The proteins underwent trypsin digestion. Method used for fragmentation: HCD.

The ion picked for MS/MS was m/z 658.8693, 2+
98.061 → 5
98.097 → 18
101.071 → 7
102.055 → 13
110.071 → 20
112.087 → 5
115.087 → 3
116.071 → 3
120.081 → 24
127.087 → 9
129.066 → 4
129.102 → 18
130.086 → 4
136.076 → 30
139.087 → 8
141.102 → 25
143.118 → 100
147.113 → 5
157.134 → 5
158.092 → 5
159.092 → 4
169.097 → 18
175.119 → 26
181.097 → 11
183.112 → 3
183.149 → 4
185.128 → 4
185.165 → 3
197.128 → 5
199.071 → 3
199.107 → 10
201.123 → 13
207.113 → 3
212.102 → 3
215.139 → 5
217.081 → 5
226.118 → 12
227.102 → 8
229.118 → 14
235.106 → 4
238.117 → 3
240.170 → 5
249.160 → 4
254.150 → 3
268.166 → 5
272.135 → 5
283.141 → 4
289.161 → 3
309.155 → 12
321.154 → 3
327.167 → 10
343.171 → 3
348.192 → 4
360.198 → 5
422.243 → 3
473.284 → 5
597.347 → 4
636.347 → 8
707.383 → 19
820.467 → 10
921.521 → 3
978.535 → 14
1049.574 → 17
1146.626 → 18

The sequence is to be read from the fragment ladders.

A precursor at m/z 658.8693 with charge 2+ means a neutral mass of 1315.724 Da.

Take water plus a proton (19.018) as the start and read the y series from the C-terminus:
y1 175.119: +156.101 = R
y2 289.161: +114.042 = N
y3 360.198: +71.037 = A
y4 473.284: +113.086 = L/I
y5 636.347: +163.063 = Y
y6 707.383: +71.036 = A
y7 820.467: +113.084 = L/I
y8 921.521: +101.054 = T
y9 978.535: +57.014 = G
y10 1049.574: +71.039 = A
y11 1146.626: +97.052 = P
What remains between the final y ion and the whole peptide (MH+)? 170.11 = L/I with the terminal +57.02

Match: [Carbamidomethyl]-LPAGTIAYLANR, calculated mass 1315.725 Da. Caveat: nothing in these steps tells L from I.

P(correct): 85%
Fragment annotation: 101.071 (internal-AG-CO), 112.087 (immonium R-NH3), 129.066 (internal-AG), 136.076 (immonium Y), 141.102 (internal-PA-CO), 143.118 (a1), 157.134 (internal-IA-CO), 158.092 (y1-NH3), 169.097 (internal-PA), 175.119 (y1), 185.128 (internal-IA), 197.128 (internal-TI-H2O), 207.113 (internal-AY-CO), 215.139 (internal-TI), 226.118 (internal-PAG), 235.106 (internal-AY), 240.170 (a2), 268.166 (b2), 272.135 (y2-NH3), 289.161 (y2), 327.167 (internal-PAGT), 343.171 (y3-NH3), 348.192 (internal-IAY), 360.198 (y3), 473.284 (y4), 636.347 (y5), 707.383 (y6), 820.467 (y7), 921.521 (y8), 978.535 (y9), 1049.574 (y10), 1146.626 (y11)